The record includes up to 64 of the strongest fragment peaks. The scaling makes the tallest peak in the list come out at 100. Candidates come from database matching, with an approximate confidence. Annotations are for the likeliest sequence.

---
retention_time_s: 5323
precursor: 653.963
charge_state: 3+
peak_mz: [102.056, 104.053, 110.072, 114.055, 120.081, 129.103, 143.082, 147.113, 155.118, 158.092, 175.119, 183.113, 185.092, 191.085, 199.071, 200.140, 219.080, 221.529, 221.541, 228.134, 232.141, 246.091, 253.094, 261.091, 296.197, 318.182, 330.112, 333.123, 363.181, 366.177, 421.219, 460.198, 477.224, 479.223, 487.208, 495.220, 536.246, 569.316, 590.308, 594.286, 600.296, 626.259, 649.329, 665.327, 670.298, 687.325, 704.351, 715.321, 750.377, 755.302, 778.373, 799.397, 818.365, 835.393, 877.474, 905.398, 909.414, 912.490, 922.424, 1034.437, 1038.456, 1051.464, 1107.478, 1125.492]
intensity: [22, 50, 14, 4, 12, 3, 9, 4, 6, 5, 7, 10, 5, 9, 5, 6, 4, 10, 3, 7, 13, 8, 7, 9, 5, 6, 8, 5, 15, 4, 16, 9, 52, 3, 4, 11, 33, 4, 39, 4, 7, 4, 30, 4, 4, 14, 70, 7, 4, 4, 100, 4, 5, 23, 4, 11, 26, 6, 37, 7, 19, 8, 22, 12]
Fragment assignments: 175.12 y1 +R | 232.14 y2 +G | 363.18 y3 +M | 477.22 y4 +N | 590.31 y5 +L | 704.35 y6 +N | 835.39 y7 +M | 922.42 y8 +S | 1051.46 y9 +E | 114.06 b1 +[+42.0106]-A | 185.09 b2 +A | 421.22 b4 +VH | 536.25 b5 +D | 649.33 b6 +L | 778.37 b7 +E | 909.41 b8 +M | 1038.46 b9 +E | 1125.49 b10 +S | 158.09 y1-NH3 | 460.20 y4-NH3 | 687.33 y6-NH3 | 818.37 y7-NH3 | 905.40 y8-NH3 | 1034.44 y9-NH3 | 1107.48 b10-H2O | 750.38 a7 | 191.09 SM-CO internal | 200.14 NL-CO internal | 219.08 SM internal | 228.13 NL internal | 246.09 MN internal | 253.09 HD internal | 261.09 EM internal | 333.12 SMN internal | 366.18 HDL internal | 495.22 HDLE internal | 102.06 imm. E | 104.05 imm. M | 110.07 imm. H
Proposed sequence: [+42.0106]-AAVHDLEMESMNLNMGR
How sure: 0.99
Other candidates: n/a
Modified residues: acetylation on the N-terminus
Protein's organism: Homo sapiens
Precursor neutral mass: 1958.867 Da

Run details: Sampled organism(s): Homo sapiens. Sample conditions: material: bladder tissue; method: LC-MS/MS, Q Exactive HF. Digestion protease: trypsin. Ions fragmented via HCD.